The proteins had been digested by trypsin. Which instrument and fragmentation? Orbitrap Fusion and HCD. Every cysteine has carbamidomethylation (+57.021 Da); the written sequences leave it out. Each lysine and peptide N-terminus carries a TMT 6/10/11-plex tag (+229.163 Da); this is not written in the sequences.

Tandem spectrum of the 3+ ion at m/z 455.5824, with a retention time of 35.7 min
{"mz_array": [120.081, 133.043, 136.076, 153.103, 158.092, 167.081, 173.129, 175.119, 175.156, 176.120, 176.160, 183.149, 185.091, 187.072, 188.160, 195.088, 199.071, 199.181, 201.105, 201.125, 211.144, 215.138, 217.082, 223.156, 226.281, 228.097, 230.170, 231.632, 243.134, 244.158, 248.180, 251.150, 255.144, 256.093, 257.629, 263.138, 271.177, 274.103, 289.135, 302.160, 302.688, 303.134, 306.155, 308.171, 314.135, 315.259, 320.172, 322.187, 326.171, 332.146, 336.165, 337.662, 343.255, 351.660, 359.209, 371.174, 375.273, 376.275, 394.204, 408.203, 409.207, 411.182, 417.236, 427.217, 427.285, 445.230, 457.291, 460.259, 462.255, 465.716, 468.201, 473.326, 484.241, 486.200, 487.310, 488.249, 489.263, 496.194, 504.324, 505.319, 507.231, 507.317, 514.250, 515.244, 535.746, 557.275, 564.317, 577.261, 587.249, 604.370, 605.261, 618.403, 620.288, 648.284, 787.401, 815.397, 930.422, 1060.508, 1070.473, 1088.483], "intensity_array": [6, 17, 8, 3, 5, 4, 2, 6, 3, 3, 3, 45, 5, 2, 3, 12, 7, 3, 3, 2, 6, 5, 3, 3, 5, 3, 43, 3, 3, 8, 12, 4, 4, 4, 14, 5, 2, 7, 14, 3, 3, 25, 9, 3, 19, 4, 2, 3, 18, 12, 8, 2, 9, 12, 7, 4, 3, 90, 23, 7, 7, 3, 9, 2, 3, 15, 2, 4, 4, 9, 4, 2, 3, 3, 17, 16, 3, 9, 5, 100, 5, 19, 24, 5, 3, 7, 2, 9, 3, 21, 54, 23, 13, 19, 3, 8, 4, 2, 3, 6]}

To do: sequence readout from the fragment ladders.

Precursor (3+) at m/z 455.5824: neutral mass 1363.725 Da.

Beginning at water plus a proton (19.018), read the y ions from the C-terminus:
y1 376.275: +357.257 = K(+229.16)
y2 507.317: +131.042 = M
y3 604.370: +97.053 = P
Final y -> MH+: 760.36 = a gap (residues unknown)

b-ion series, N-terminus onward, starting at 1.007 (a proton):
b1 359.209: +358.202 = E with the terminal +229.16
b2 488.249: +129.040 = E
b3 648.284: +160.035 = C(+57.02)

The complement of y 604.370 lies 113.09 from b 648.284: L/I

Matched to EECIPMK, 1363.725 Da calc. The masses do not tell L from I, so that choice is not read from the ladders.

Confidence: strong
Fragment matches:
- 376.275: y1
- 507.317: y2
- 604.370: y3
- 302.688: y3^2
- 359.209: b1
- 488.249: b2
- 648.284: b3
- 460.259: a2
- 620.288: a3
- 133.043: immonium C(cam)
- 230.170: intact tag